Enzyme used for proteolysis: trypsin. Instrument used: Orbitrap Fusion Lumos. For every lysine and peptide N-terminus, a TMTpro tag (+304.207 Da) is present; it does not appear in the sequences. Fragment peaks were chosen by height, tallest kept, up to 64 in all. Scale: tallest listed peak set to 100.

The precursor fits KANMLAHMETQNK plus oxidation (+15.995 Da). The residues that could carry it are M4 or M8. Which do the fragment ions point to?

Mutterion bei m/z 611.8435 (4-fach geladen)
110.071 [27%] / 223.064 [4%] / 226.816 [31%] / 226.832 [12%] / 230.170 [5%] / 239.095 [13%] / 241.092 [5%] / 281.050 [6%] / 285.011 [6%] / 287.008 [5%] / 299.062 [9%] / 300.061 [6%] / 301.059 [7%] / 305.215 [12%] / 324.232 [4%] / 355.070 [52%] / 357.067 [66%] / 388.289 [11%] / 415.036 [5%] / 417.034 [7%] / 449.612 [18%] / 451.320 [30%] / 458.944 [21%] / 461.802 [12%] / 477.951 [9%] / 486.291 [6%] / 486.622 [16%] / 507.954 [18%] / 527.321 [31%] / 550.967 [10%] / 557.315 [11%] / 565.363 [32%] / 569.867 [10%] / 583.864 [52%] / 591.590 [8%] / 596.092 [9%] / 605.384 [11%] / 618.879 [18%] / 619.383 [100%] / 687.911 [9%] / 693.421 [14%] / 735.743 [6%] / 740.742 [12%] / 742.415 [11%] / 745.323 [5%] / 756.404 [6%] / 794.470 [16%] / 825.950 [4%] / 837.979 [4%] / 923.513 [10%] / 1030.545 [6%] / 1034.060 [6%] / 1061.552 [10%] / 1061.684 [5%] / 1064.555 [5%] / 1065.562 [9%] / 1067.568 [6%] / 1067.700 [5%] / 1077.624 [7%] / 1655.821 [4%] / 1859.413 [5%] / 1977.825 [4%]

Checked against b4^2 at 527.321, b5^2 at 583.864 and b6^2 at 619.383: M8 fits, no fit for M4. The site is M8: KANMLAHM(ox)ETQNK.

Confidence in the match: 0.99
Annotated peaks:
imm(H): 110.071
cleaved tag: 305.215
y1: 451.320
b7^3: 458.944
b3^2: 461.802
b8^3: 507.954
b4^2: 527.321
b9^3: 550.967
y2: 565.363
b5^2: 583.864
b6^2: 619.383
b7^2: 687.911
y3: 693.421
y4: 794.470
b9^2: 825.950
y5: 923.513